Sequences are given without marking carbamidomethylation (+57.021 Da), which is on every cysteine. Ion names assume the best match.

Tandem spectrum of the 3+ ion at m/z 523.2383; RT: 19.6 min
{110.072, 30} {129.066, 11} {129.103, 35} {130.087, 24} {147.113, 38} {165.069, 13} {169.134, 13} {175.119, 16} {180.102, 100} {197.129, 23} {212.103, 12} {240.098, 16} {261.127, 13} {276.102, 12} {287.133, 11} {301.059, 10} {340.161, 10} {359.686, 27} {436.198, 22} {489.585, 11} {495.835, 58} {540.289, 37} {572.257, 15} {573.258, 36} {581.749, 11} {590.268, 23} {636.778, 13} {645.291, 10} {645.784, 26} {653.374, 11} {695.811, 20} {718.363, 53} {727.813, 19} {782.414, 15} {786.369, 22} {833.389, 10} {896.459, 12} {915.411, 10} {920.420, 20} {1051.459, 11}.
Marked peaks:
110.072: H immonium
129.103: y1-H2O
130.087: y1-NH3
147.113: y1
197.129: b2-CH4SO
261.127: b2
359.686: y5^2
572.257: b9^2
581.749: y9-NH3^2
590.268: y9^2
645.291: y10-H2O^2
645.784: y10-NH3^2
695.811: y11-CH4SO^2
718.363: y5
727.813: y11^2
833.389: y6
920.420: y7
1051.459: y8
Potential peptides: {"IM[Oxidation]QQMSDHRYDK": "99%"}
Modifications: oxidation on M2
Precursor mass error: +0.7 ppm
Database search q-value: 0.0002
Precursor neutral mass: 1566.693 Da
Order not fixed by the main ion series: H8-R9, Y10-D11

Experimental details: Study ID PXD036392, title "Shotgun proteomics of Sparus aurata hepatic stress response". The sample was sourced from Sparus aurata. For digestion, trypsin was used. Analysis was carried out on Q Exactive.